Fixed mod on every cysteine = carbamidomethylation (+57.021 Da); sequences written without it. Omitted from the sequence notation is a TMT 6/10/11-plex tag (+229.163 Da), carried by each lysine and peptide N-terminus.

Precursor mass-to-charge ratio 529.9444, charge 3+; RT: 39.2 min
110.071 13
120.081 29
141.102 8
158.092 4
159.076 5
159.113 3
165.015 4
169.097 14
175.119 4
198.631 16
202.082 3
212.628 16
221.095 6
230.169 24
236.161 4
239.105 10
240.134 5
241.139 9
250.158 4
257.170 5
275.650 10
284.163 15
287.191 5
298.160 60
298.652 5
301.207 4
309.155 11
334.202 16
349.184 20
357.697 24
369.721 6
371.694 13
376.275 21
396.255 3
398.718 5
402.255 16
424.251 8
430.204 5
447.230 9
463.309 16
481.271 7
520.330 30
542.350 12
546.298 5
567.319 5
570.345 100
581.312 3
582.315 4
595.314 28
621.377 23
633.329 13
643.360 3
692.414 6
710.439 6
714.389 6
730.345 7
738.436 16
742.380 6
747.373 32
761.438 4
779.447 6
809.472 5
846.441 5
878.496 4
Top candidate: GHGNFVNSVQGSR
Chance of being right: 0.99
PTMs: only the fixed ones
Formula: C64[13C]4H107N22[15N]O21
Calculated mass: 1586.8116 Da
Precursor error: -0.2 ppm
Matched intensity: 40%
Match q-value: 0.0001
Source protein: U5 small nuclear ribonucleoprotein 40 kDa protein (Dmel\CG3436, Q9VPL0)
Species: Drosophila melanogaster
Observed mass: 1586.811 Da
Stretches of unproven order: Q10-S12
Labelled peaks:
175.119 y1
447.230 y4
546.298 y5
633.329 y6
747.373 y7
846.441 y8
287.191 b1
424.251 b2
212.628 b2++
481.271 b3
241.139 b3++
595.314 b4
298.160 b4++
742.380 b5
371.694 b5++
158.092 y1-NH3
430.204 y4-NH3
730.345 y7-NH3
396.255 a2
567.319 a4
714.389 a5
110.071 immonium H
120.081 immonium F
230.169 whole tag

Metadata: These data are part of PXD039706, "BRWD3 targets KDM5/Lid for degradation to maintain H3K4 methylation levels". Material from Drosophila melanogaster was analysed. Conditions of this sample: material: embryos; time: 18-24 h after egg laying; extract: anti-HA immunoprecipitation; mixed conditions: BRWD3-HA IP and Oregon-R control IP, 3 replicates each. Digestion protease: trypsin. Peptides were fragmented with HCD and the spectra were recorded on Orbitrap Fusion.